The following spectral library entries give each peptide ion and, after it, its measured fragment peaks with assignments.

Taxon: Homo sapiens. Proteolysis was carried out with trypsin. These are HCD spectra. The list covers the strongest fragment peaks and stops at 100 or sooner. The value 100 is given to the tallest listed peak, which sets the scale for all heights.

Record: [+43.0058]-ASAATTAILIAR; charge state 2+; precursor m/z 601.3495
101.071 45
104.053 7
115.050 28 b1
115.087 12
120.081 68
129.102 59
131.082 7
136.076 16
141.066 12
143.081 12
147.113 6
155.127 16
157.097 47
159.076 14
163.087 22
175.119 33 y1
184.072 40 b2-18
185.127 6
186.087 6
191.049 18
191.081 21
197.128 5
201.123 7
202.082 37 b2
208.108 6
211.071 6
212.102 14 SAA-18 internal
214.119 17
215.139 14
226.119 12
227.114 17
228.134 26
230.113 11 SAA internal
242.150 6
246.156 17 y2
255.108 75 b3-18
256.165 11
271.140 38
272.171 18
273.119 68 b3
276.134 40
282.180 13
298.211 7 AIL internal
308.123 12
319.140 57
339.202 58
344.156 44 b4
345.225 27
353.227 6
357.213 19
359.240 25 y3
401.217 6
409.182 6
416.261 21
427.195 25 b5-18
445.204 17 b5
452.287 41
456.287 7 y9-18^2
472.324 29 y4
491.804 6 y10-18^2
494.306 11
496.300 11
497.271 11
509.236 13
510.231 7
528.241 11 b6-18
528.276 20
529.346 21
583.331 14
584.312 7
585.408 37 y5
599.277 19 b7-18
605.328 12
627.343 15
639.330 6
640.329 11
656.446 42 y6
657.403 46
671.369 6
673.325 12
698.418 7
756.472 31
757.492 60 y7
768.425 83
774.412 13
815.389 6
816.389 15
843.508 33
858.540 100 y8
881.505 13
894.534 12
911.565 16 y9-18
929.577 83 y9
930.527 22
931.538 23
987.490 6
1000.609 6 y10
1044.579 31
1087.647 5 y11
1088.649 6 y11 13C
Reliability: firm, 99%